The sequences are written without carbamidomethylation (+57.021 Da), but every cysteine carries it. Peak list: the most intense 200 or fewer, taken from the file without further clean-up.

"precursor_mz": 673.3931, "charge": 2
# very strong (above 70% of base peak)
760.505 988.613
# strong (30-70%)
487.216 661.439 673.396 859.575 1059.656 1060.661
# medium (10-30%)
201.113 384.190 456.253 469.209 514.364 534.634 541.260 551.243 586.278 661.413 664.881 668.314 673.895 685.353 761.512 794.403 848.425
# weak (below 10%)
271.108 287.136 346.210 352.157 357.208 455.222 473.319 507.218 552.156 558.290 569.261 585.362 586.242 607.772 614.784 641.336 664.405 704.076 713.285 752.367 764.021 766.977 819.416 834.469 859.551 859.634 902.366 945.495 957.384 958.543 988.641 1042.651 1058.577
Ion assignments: [(514.364, "y4"), (661.439, "y5 +F"), (760.505, "y6 +V"), (859.575, "y7 +V"), (988.613, "y8 +E"), (1059.656, "y9 +A"), (287.136, "b3 +TGQ"), (487.216, "b5 +AE"), (586.278, "b6 +V"), (685.353, "b7 +V"), (945.495, "b9 +FL"), (1058.577, "b10 +L"), (585.362, "y10-H2O 2+"), (469.209, "b5-H2O"), (569.261, "b6-NH3"), (668.314, "b7-NH3"), (558.290, "a6"), (664.881, "prec-NH3 2+"), (673.396, "prec 2+"), (346.210, "internal-VVF"), (673.895, "prec 2+ M+1"), (761.512, "y6 M+1"), (1060.661, "y9 M+1")]
Proposed peptide: TGQAEVVFLLLR
ID confidence: confident, 99%
Monoisotopic mass: 1344.7765 Da | Precursor mass error: -3.6 ppm | Matched intensity: 70% | Bonds covered: 8 of 11 | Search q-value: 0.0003 | Source protein: Flagellar associated protein (CHLRE_14g614850v5, A0A2K3CXH6) | Precursor neutral mass: 1344.772 Da

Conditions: The origin of the sample is Chlamydomonas reinhardtii. Sample details: material: purified mitochondria; extract: immunoprecipitation eluate. Enzymatic digestion was performed using trypsin. Instrument for these spectra: Q Exactive.